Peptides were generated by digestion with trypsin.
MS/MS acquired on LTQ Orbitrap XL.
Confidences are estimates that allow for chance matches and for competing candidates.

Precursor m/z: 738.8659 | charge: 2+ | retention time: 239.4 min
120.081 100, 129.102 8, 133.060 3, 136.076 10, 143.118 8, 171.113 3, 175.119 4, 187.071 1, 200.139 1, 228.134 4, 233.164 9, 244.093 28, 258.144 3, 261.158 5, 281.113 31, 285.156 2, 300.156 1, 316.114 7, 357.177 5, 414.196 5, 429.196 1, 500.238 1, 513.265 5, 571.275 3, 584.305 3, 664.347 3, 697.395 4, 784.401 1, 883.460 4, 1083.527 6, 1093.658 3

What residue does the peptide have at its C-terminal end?
Aspartate, D.

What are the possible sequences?
DQLGVALADAELFD
Certainty: 0.99

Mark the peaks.
120.081 F immonium | 143.118 int(LG-CO) | 171.113 int(LG) | 187.071 int(AD) | 228.134 int(GVA) | 233.164 int(LF-CO) | 244.093 b2+ | 261.158 int(LF) | 281.113 y2+ | 300.156 int(LAD) | 316.114 int(DAE) | 357.177 b3+ | 414.196 b4+ | 429.196 int(DAEL) | 513.265 b5+ | 584.305 b6+ | 697.395 b7+ | 883.460 b9+ | 1083.527 b11+

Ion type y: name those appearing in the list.
y2.